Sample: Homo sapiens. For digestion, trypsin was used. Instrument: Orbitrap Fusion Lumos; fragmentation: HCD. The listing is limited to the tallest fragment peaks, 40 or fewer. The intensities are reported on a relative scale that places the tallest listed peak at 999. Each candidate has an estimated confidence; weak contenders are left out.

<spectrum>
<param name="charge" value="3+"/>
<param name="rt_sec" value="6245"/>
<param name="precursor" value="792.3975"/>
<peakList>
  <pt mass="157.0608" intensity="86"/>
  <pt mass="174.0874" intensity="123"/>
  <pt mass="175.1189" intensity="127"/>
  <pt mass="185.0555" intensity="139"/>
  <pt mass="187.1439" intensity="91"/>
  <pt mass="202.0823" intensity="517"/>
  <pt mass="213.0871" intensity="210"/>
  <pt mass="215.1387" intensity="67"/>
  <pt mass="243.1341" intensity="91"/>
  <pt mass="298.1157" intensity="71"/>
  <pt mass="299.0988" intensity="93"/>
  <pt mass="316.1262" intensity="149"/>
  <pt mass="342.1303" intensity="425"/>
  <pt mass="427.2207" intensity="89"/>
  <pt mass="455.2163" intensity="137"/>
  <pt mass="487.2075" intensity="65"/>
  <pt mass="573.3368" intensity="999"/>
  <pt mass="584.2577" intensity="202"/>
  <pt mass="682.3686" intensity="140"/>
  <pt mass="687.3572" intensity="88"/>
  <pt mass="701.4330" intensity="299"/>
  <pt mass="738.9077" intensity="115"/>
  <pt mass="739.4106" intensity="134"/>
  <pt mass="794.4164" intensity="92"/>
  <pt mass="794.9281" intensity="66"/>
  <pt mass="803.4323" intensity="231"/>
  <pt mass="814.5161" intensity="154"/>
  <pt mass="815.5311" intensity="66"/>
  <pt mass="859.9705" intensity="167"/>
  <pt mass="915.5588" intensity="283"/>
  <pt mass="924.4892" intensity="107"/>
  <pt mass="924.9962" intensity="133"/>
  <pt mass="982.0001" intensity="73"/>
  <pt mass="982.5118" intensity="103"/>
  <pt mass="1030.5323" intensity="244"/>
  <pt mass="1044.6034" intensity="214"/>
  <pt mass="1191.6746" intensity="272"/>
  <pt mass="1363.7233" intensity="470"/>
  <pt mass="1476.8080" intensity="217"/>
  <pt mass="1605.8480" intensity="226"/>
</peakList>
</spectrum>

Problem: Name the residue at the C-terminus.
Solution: R, arginine.

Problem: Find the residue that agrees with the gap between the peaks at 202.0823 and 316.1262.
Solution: Measured gap 114.0439 versus residue mass 114.0429: a match to asparagine (N).

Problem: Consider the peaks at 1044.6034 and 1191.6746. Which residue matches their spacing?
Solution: The gap is 147.0712, which matches phenylalanine (F), residue mass 147.0684.

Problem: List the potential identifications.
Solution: NSNPDEIEID(+57.02)FETLKPSTLR
P(correct): 0.90

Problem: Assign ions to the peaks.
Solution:
174.0874 a_2
175.1189 y_1
185.0555 b_2-NH3
187.1439 internal TL-CO
202.0823 b_2
213.0871 internal PD
215.1387 internal TL
243.1341 internal EI
298.1157 b_3-H2O
299.0988 b_3-NH3
316.1262 b_3
342.1303 internal PDE
455.2163 internal PDEI
487.2075 internal DEIE
573.3368 y_5
584.2577 internal PDEIE
682.3686 y_11 2+
687.3572 y_17 3+
701.4330 y_6
738.9077 y_12 2+
739.4106 y_12 2+ isotope
794.4164 y_13-H2O 2+
803.4323 y_13 2+
814.5161 y_7
859.9705 y_14 2+
915.5588 y_8
924.4892 y_15 2+
924.9962 y_15 2+ isotope
982.0001 y_16 2+
1030.5323 y_17 2+
1044.6034 y_9
1191.6746 y_10
1363.7233 y_11
1476.8080 y_12
1605.8480 y_13